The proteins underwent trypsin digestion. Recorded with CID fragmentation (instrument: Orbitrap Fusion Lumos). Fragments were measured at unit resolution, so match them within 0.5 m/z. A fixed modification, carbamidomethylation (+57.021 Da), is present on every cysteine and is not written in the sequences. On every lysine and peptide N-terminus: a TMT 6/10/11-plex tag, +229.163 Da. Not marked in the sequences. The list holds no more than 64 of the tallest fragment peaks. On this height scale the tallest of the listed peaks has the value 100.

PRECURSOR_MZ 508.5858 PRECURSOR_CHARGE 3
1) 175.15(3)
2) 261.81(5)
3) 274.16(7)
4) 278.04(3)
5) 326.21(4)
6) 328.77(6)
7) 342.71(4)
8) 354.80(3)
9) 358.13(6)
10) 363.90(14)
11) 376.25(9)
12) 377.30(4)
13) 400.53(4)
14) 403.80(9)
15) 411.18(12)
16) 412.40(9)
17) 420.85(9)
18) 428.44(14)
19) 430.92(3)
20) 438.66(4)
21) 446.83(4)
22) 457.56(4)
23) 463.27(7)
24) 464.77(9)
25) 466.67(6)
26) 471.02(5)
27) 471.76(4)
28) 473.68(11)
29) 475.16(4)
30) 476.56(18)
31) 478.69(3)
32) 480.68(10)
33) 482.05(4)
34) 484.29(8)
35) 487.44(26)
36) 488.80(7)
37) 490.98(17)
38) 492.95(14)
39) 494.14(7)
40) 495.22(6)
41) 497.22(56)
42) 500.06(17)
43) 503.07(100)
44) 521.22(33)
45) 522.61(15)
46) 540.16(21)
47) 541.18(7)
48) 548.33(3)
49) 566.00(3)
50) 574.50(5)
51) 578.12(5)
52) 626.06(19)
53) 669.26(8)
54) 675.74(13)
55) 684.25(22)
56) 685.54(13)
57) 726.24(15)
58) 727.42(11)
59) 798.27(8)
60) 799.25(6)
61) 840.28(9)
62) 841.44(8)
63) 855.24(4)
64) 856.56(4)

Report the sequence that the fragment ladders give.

Converting the precursor at m/z 508.5858 (3+) to neutral mass gives 1522.736 Da.

y ions, from the C-terminus, starting at water plus a proton (19.018):
y1 175.15: +156.13 = R
y2 274.16: +99.01 = V
y3 411.18: +137.02 = H
y4 540.16: +128.98 = E
y5 669.26: +129.10 = E
y6 726.24: +56.98 = G
y7 840.28: +114.04 = N
From the end of the y ladder to the whole peptide (MH+): 683.46 = a gap that may be K(+229.16) + P, after taking off the terminal +229.16 (this step gives no order)

b-ion ladder, read starting at the N-terminus, from a single proton (1.007):
b1 358.13: +357.12 = Q with the terminal +229.16
b2 521.22: +163.09 = Y
b3 684.25: +163.03 = Y
b4 798.27: +114.02 = N
b5 855.24: +56.97 = G

QYYNGEEHVR, calculated mass 1522.737 Da, is the peptide that was matched.

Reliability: confident, 99%
Identified fragments: [(175.15, "y1"), (274.16, "y2"), (358.13, "b1"), (363.90, "y6++"), (411.18, "y3"), (420.85, "y7++"), (428.44, "b5++"), (521.22, "b2"), (540.16, "y4"), (541.18, "y4 isotope"), (626.06, "b8++"), (669.26, "y5"), (675.74, "b9++"), (684.25, "b3"), (726.24, "y6"), (798.27, "b4"), (840.28, "y7"), (855.24, "b5")]